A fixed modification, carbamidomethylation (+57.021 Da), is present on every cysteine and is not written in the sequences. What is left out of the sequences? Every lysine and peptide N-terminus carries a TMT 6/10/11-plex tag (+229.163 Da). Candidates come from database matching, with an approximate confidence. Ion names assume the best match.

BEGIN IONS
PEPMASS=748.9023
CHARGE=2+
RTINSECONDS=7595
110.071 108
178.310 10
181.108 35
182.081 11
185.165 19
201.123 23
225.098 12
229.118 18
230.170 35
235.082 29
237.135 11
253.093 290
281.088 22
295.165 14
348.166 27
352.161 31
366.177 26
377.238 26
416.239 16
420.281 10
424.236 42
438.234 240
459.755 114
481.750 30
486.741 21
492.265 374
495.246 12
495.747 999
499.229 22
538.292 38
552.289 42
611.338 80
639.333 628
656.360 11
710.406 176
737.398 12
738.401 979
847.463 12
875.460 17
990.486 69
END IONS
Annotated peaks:
182.081  y1 +Y
295.165  y2 +L
377.238  b1 +F
492.265  b2 +D
639.333  b3 +F
738.401  b4 +V
875.460  b5 +H
438.234  b5++
990.486  b6 +D
495.747  b6++
552.289  b7++ +L
486.741  b6-H2O++
611.338  a3
710.406  a4
847.463  a5
201.123  int(DL-CO)
225.098  int(HD-CO)
229.118  int(DL)
237.135  int(VH)
253.093  int(HD)
352.161  int(VHD)
366.177  int(HDL)
499.229  int(DFVH)
110.071  imm H
230.170  whole tag
What it could be:
1) FDFVHDLVLY (very strong)
Formula: C71[13C]4H106N13[15N]O18; Theoretical neutral mass: 1495.7914 Da; Backbone bonds with an ion: 9 of 9; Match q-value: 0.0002; Precursor neutral mass: 1495.790 Da

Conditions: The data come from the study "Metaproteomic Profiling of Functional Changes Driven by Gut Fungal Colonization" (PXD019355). Organism(s): Mus musculus. The sample: material: jejunal tissue. The proteins were cleaved with trypsin. Instrument used: Orbitrap Fusion Lumos. Fragmentation used: HCD.